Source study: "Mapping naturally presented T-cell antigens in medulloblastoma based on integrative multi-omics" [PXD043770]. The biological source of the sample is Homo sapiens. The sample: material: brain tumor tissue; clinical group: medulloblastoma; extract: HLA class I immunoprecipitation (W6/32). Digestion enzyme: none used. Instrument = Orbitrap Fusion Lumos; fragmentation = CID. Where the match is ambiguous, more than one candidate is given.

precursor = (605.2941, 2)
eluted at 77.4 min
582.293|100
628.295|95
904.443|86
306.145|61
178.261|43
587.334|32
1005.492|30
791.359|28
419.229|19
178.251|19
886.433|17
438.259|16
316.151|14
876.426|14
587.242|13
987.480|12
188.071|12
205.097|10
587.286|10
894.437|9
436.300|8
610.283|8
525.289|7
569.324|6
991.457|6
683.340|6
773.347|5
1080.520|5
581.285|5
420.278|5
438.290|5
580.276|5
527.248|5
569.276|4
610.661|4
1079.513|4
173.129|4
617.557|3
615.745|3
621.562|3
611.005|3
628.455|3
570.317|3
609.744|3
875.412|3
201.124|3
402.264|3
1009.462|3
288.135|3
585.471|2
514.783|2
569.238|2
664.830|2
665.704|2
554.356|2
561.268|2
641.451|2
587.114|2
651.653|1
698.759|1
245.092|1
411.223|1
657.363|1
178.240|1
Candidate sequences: {"SIDPNTYITW": 0.99}
Modifications: none
Calculated mass: 1208.5714 Da
Precursor mass error: +1.9 ppm
Explained intensity: 68%
Bonds covered: 7 of 9
Organism: Homo sapiens
Residues the ladder does not order: S1-I2, P4-N5
What each peak is: a(2) = 173.129; b(2) = 201.124; y(1) = 205.097; y(2)-H2O = 288.135; y(2) = 306.145; b(3) = 316.151; y(3) = 419.229; b(5) = 527.248; y(4) = 582.293; b(6)-H2O = 610.283; b(6) = 628.295; y(5) = 683.340; b(7)-H2O = 773.347; b(7) = 791.359; y(7)-H2O = 876.426; b(8)-H2O = 886.433; y(7) = 894.437; b(8) = 904.443; b(9)-H2O = 987.480; y(8)-H2O = 991.457; b(9) = 1005.492; y(8) = 1009.462